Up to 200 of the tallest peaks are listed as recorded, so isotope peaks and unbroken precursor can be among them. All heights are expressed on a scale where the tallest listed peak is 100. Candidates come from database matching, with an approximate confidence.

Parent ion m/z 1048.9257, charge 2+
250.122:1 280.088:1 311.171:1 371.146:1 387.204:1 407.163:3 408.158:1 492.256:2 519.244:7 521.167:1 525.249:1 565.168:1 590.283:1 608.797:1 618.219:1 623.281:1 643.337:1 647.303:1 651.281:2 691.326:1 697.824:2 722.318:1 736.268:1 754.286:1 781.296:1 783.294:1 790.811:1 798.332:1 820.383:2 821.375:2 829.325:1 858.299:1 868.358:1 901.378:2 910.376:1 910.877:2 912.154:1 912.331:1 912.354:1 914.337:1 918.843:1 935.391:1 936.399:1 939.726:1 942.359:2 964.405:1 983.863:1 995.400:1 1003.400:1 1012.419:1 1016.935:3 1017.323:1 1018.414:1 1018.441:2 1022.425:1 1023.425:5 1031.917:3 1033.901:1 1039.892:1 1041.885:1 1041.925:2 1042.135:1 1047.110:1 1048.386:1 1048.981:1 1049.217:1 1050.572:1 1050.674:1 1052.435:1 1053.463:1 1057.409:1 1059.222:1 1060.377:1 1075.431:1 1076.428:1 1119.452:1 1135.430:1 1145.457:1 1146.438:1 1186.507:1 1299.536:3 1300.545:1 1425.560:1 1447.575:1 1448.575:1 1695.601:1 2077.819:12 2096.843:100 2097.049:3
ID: YNELMM(+15.99)NYSDETADEGAK (confidence 85%); else YNELM(+15.99)MNYSDETADEGAK (confidence 5%)
Positional isomers that this scan does not fully resolve.
Modified residues: oxidation on M6
Formula: C86H129N21O36S2
Backbone bonds with an ion: 11 of 17
Organism: Brucella abortus
Residues the ladder does not order: Y1-N2, L4-M5, D14-K18
Assignments (first sequence): 519.244 = y5, 590.283 = y6, 691.326 = y7, 820.383 = y8, 935.391 = y9, 1022.425 = y10, 1299.536 = y12, 910.376 = y16^2+, 407.163 = b3, 651.281 = b5, 798.332 = b6, 912.354 = b7, 1075.431 = b8, 901.378 = y16-18^2+, 781.296 = b6-17, 1057.409 = b8-18, 250.122 = a2, 1016.935 = precursor-64^2+, 2096.843 = precursor, 936.399 = y9 iso1, 1076.428 = b8 iso1, 1300.545 = y12 iso1

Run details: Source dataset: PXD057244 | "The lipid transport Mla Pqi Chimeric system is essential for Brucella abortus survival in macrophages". In terms of species, the sample is from Brucella abortus. Recorded for this sample: material: cell lysate; extract: Strep-tag affinity pull-down of MpcA (MagStrep XT beads). Protein digestion was performed with trypsin. Instrument | timsTOF Pro.